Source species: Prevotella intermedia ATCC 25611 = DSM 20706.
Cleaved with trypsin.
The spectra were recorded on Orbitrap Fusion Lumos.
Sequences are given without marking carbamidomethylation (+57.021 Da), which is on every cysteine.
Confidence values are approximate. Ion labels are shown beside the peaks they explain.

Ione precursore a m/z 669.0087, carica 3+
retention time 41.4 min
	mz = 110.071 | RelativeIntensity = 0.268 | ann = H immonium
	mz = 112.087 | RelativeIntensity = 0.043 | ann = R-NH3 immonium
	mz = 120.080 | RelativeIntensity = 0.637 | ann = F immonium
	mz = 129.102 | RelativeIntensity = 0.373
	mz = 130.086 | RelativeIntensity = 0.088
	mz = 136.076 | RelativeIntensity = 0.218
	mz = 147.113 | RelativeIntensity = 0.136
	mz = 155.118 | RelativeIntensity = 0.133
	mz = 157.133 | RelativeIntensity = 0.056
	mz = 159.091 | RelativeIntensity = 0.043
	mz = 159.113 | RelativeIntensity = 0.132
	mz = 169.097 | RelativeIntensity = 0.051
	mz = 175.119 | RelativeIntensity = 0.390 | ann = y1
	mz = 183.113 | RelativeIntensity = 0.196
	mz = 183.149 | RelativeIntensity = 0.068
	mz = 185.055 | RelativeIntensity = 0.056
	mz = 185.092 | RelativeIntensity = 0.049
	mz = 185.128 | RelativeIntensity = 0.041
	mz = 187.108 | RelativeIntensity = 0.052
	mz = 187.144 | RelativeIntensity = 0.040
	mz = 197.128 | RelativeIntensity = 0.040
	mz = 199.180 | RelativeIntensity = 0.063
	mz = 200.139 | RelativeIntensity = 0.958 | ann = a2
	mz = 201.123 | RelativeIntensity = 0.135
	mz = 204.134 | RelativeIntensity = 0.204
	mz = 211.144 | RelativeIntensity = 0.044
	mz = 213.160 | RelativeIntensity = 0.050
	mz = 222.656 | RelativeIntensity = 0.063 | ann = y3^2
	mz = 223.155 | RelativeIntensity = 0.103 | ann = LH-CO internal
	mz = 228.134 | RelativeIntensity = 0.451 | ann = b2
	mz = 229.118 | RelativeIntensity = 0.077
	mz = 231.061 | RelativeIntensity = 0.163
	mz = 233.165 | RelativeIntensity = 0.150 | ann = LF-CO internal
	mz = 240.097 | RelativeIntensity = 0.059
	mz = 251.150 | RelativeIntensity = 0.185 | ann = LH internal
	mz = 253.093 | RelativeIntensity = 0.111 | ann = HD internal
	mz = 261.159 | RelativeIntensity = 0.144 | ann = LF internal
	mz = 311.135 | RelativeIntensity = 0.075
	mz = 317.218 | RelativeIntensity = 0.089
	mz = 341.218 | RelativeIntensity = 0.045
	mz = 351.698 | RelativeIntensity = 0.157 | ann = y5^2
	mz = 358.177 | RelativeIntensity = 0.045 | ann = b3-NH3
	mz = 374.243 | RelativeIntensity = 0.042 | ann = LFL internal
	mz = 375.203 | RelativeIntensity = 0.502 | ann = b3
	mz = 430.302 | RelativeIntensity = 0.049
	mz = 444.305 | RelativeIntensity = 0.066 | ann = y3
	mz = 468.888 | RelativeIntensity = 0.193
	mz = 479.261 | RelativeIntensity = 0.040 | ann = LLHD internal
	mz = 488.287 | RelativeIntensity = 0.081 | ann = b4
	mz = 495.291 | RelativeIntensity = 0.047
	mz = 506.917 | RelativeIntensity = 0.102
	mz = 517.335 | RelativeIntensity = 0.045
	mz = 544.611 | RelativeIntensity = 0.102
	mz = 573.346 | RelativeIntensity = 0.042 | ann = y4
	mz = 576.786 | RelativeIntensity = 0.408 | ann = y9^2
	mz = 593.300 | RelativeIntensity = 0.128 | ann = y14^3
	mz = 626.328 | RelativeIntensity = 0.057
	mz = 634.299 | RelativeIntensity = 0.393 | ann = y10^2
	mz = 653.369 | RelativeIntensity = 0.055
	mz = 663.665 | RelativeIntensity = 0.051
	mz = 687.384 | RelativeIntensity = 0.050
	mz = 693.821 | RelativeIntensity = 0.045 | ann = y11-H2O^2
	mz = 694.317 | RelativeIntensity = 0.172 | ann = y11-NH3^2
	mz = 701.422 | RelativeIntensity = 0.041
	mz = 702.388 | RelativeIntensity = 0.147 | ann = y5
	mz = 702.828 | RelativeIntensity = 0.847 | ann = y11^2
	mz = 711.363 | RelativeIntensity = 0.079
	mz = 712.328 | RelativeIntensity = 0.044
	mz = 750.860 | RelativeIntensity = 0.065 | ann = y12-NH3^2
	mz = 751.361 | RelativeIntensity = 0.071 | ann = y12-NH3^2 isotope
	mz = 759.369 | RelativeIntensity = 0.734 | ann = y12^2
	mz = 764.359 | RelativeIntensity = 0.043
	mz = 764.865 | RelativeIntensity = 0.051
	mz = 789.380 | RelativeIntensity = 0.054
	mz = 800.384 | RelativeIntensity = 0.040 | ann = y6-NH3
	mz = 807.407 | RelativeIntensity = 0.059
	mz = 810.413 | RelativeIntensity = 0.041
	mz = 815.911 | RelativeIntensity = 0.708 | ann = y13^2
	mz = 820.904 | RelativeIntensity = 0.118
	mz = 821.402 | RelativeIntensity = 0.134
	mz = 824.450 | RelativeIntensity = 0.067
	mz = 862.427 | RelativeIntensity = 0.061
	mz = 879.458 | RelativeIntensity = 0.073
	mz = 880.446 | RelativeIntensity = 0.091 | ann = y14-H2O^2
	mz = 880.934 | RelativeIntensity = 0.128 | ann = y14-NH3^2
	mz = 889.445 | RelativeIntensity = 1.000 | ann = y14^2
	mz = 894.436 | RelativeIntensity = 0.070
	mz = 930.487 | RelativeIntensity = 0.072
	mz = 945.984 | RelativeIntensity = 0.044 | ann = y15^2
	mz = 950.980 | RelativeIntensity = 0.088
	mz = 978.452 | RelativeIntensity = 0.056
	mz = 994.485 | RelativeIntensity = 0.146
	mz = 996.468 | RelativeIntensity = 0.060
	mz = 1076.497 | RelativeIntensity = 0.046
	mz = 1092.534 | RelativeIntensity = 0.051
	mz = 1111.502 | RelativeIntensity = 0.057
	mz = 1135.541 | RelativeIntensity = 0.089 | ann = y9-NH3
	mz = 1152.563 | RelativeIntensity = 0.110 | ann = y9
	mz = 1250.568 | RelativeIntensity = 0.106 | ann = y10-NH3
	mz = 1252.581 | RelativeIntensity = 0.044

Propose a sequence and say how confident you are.
1. NLFLLHDSTFDEELRR (99%)
Looks chimeric with: DDLDNTM[Oxidation]SLLGK/2 at m/z 669.32, with 147.113 (y1) | 204.134 (y2) | 231.061 (b2) | 317.218 (y3) | 430.302 (y4) | 517.335 (y5) | 879.458 (y8) | 994.485 (y9)